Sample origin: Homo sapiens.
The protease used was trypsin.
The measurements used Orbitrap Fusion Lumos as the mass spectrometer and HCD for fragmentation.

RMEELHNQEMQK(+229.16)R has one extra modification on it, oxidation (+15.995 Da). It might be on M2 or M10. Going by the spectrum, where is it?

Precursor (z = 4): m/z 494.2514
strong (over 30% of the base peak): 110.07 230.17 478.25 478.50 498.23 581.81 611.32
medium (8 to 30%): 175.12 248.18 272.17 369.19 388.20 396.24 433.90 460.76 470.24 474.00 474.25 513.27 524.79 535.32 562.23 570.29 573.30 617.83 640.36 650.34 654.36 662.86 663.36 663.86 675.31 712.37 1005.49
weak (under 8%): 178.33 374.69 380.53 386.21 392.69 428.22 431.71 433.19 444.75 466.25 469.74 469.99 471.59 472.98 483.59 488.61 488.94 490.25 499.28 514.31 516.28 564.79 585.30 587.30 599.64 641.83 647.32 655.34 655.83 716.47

Answer: M2 (RM(+15.99)EELHNQEMQK(+229.16)R). Supporting ion data: y(8)^3+ at 433.90, y(6)^2+ at 524.79 and y(7)^2+ at 581.81. Fit: M2, not M10.

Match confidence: 99%
Labelled peaks: 110.07 (imm H) | 175.12 (y(1)) | 230.17 (tag ion) | 369.19 (b(3)-CH4SO) | 386.21 (y(10)^4+) | 396.24 (y(4)^2+) | 433.19 (b(3)) | 433.90 (y(8)^3+) | 460.76 (y(5)^2+) | 471.59 (y(9)^3+) | 478.25 (precursor-CH4SO^4+) | 478.50 (precursor-CH4SO^4+ M+1) | 498.23 (b(4)-CH4SO) | 516.28 (y(6)-NH3^2+) | 524.79 (y(6)^2+) | 562.23 (b(4)) | 573.30 (y(7)-NH3^2+) | 581.81 (y(7)^2+) | 611.32 (b(5)-CH4SO) | 641.83 (y(8)-NH3^2+) | 647.32 (a(5)) | 650.34 (y(8)^2+) | 675.31 (b(5))